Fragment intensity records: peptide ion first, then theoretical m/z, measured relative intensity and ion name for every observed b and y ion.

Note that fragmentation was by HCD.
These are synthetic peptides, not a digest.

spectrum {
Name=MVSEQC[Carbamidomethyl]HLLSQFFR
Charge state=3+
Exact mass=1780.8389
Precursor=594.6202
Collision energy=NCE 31
#Product m/z;norm. int. (%);annotation
175.119;35;y1
231.116;29;b2
322.187;10;y2
399.219;7;y6++
436.673;1;b7++
469.256;11;y3
524.290;13;y8++
575.249;1;b5
597.314;8;y4
604.306;13;y9++
668.335;16;y10++
684.346;43;y5
732.856;7;y11++
735.280;1;b6
776.372;100;y12++
797.430;47;y6
804.371;1;b13++
825.906;20;y13++
872.339;3;b7
910.515;36;y7
1047.573;18;y8
1207.604;18;y9
1335.663;1;y10
1464.705;1;y11
}

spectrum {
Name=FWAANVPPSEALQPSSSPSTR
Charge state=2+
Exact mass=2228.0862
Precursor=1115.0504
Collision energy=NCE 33
#Product m/z;norm. int. (%);annotation
175.119;57;y1
334.155;23;b2
460.251;17;y4
770.884;38;y15++
818.400;43;y8
970.478;17;b9
1259.623;17;y12
1346.655;29;y13
1540.760;100;y15
}

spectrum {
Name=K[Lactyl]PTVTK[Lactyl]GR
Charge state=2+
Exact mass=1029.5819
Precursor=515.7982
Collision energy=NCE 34
#Product m/z;norm. int. (%);annotation
175.119;26;y1
232.140;5;y2
298.176;24;b2
399.224;12;b3
400.232;2;b6++
415.740;42;y7++
432.257;5;y3
498.292;2;b4
533.304;41;y4
599.340;1;b5
632.373;39;y5
733.420;75;y6
830.473;100;y7
}

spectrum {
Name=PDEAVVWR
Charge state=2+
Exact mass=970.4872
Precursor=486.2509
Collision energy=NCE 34
#Product m/z;norm. int. (%);annotation
175.119;61;y1
213.087;34;b2
342.130;16;b3
361.198;12;y2
413.167;9;b4
460.267;26;y3
559.335;35;y4
630.372;43;y5
759.415;52;y6
874.442;100;y7
}

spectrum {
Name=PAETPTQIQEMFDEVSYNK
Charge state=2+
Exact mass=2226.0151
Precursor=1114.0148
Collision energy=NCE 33
#Product m/z;norm. int. (%);annotation
147.113;32;y1
169.097;99;b2
261.156;54;y2
298.140;100;b3
399.187;98;b4
424.219;25;y3
511.251;89;y4
597.288;17;b6
610.320;26;y5
725.346;30;b7
739.362;42;y6
838.430;22;b8
854.389;20;y7
1001.457;34;y8
1132.498;30;y9
1261.541;35;y10
1389.599;20;y11
1502.683;37;y12
1828.842;58;y15
}